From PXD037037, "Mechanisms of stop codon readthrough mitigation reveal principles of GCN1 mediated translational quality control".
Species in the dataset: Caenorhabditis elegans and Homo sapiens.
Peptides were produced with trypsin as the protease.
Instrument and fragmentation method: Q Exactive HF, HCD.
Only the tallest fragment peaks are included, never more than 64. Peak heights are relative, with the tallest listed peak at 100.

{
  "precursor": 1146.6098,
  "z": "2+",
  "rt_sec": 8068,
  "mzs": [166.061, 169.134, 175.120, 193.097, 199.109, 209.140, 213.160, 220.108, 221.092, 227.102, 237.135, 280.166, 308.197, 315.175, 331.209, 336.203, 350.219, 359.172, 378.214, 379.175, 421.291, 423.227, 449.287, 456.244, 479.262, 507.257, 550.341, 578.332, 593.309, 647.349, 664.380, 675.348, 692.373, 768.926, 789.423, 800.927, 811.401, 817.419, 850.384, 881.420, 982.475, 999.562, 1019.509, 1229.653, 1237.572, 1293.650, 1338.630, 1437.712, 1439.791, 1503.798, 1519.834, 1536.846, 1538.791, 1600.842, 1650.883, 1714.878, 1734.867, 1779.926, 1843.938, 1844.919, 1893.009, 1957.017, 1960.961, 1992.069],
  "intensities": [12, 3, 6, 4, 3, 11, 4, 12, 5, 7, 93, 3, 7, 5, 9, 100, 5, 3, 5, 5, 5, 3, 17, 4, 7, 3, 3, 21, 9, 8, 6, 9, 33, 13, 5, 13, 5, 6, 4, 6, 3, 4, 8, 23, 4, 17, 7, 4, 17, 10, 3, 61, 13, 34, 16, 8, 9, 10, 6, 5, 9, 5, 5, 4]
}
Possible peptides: {"VHVIENPPIPLTTPIYEGM[Oxidation]R": "99%"}
Modified residues: oxidation on M19; Theoretical neutral mass: 2291.1984 Da; Error: +2.9 ppm; Explained intensity: 79%; Cleavages seen: 11 of 19; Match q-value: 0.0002; From protein: Galectin (lec-11, Q94215); Residues: 2-21; Neutral mass: 2291.205 Da; Residues whose order the peaks leave open: V1-H2, P8-I9, P10-T12, P14-E17, G18-M19
Annotation: y1 175.120; y3 379.175; y7 881.420; y8 982.475; y11 1293.650; y13 1503.798; y14 1600.842; y14^2 800.927; y15 1714.878; y16 1843.938; y17 1957.017; b2 237.135; b3 336.203; b4 449.287; b5 578.332; b6 692.373; b7 789.423; b9 999.562; y3-64 315.175; y7-64 817.419; y11-64 1229.653; y13-64 1439.791; y14-64 1536.846; y14-64^2 768.926; y15-64 1650.883; y16-64 1779.926; y17-64 1893.009; b6-17 675.348; a2 209.140; a4 421.291; a6 664.380; internal-TP 199.109; internal-VI 213.160; internal-PPI 308.197; internal-HVI 350.219; internal-VIEN 456.244; internal-HVIE 479.262